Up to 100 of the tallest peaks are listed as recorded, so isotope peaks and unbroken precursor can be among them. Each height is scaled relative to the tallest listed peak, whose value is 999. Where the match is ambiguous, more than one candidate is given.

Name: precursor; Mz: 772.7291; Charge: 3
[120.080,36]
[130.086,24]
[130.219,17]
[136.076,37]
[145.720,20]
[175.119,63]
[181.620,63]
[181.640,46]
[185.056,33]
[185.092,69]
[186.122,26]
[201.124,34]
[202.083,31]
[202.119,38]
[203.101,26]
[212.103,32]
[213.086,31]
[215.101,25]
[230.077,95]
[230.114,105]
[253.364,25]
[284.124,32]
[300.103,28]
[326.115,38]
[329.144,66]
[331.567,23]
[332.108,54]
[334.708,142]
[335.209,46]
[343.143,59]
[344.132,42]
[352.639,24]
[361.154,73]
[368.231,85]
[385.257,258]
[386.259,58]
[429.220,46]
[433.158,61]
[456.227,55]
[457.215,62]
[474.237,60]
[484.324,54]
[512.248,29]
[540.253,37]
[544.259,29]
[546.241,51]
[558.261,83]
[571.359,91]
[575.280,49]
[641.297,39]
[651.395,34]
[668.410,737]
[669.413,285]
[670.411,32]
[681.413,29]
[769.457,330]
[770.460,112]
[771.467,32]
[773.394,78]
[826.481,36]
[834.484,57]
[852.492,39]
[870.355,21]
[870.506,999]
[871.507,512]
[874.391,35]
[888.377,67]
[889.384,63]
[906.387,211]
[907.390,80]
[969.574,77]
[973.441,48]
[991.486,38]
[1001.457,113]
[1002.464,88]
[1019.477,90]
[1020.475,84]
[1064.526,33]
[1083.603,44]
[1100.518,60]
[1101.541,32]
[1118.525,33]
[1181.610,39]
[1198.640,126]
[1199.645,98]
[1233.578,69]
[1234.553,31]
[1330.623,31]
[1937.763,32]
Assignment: QTMLTTDDLVDNVTTPSVPIR 99%
Mods: none | Calculated mass: 2315.1679 Da | Precursor error: -1.0 ppm | Cleavages seen: 16 of 20 | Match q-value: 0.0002 | Order not shown by the fragments: Q1-T2, T6-D8, P19-I20
Assignments:
870.506 y8+
668.410 y6+
871.507 y8+ M+1
769.457 y7+
669.413 y6+ M+1
385.257 y3+
906.387 b8+
334.708 y6++
1198.640 y11+
1001.457 b9-H2O+
770.460 y7+ M+1
230.114 b2+
1199.645 y11+ M+1
230.077 int. DN
571.359 y5+
1019.477 b9+
1002.464 b9-H2O+ M+1
368.231 y3-NH3+
1020.475 b9+ M+1
558.261 b5-NH3+
907.390 b8+ M+1
969.574 y9+
361.154 b3+
1233.578 b11+
185.092 int. PS
888.377 b8-H2O+
329.144 int. VDN
889.384 b8-H2O+ M+1
175.119 y1+
457.215 b4-NH3+
433.158 int. TTDD
474.237 b4+
343.143 b3-H2O+
386.259 y3+ M+1
456.227 b4-H2O+
484.324 y4+
332.108 int. TDD
575.280 b5+
335.209 y6++ M+1
344.132 b3-NH3+
1181.610 y11-NH3+
852.492 y8-H2O+
202.119 a2+
201.124 int. VT
670.411 y6+ M+2
212.103 b2-H2O+
771.467 y7+ M+2
213.086 b2-NH3+
202.083 int. DN-CO
203.101 int. TT
215.101 int. VD

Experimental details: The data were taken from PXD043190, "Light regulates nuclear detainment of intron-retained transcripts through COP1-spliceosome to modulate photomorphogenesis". Origin (species): Arabidopsis thaliana. Proteins were subjected to digestion with trypsin. Data were collected with HCD fragmentation on Orbitrap Fusion.